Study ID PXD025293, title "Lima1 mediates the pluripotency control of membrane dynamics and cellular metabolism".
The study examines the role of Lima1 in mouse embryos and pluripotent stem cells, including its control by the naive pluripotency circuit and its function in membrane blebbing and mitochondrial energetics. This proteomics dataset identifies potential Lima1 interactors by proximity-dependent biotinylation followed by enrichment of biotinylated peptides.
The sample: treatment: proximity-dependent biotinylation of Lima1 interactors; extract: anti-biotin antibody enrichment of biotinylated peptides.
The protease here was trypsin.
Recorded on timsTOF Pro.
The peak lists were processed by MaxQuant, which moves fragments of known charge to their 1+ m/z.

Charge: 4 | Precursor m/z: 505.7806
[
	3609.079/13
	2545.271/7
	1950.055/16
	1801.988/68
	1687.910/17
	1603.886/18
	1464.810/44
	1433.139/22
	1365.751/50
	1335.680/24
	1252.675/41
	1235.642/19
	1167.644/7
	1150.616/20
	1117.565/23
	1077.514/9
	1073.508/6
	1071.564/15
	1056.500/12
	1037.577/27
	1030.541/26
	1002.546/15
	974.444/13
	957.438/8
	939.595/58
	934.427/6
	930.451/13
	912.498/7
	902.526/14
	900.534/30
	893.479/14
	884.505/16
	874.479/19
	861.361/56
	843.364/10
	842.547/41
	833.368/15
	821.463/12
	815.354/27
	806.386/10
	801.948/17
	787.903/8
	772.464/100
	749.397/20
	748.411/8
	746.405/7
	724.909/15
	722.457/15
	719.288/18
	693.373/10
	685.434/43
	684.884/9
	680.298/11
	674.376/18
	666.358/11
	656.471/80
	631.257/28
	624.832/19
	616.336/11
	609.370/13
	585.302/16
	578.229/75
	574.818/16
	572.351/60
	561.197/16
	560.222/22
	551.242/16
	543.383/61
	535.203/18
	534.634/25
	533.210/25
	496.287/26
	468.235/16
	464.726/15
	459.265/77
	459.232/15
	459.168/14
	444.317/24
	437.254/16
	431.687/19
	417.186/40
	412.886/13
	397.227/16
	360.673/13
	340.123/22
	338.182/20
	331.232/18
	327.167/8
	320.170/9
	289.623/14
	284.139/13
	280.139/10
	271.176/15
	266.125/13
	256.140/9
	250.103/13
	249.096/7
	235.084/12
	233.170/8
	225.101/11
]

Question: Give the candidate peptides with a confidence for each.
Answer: AFLSHVISQHQSLLGNIR
Posterior probability: 99%

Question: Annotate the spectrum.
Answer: 271.176 = y2-NH3; 320.170 = int. LSH-H2O; 338.182 = int. LSH; 437.254 = int. LSHV; 459.265 = y4; 534.634 = y14+++; 572.351 = y5; 574.818 = y10-NH3++; 624.832 = b11++; 674.376 = y12-H2O++; 685.434 = y6; 772.464 = y7; 900.534 = y8; 1037.577 = y9; 1235.642 = y11-NH3; 1252.675 = y11; 1335.680 = b12; 1365.751 = y12; 1464.810 = y13; 1801.988 = y16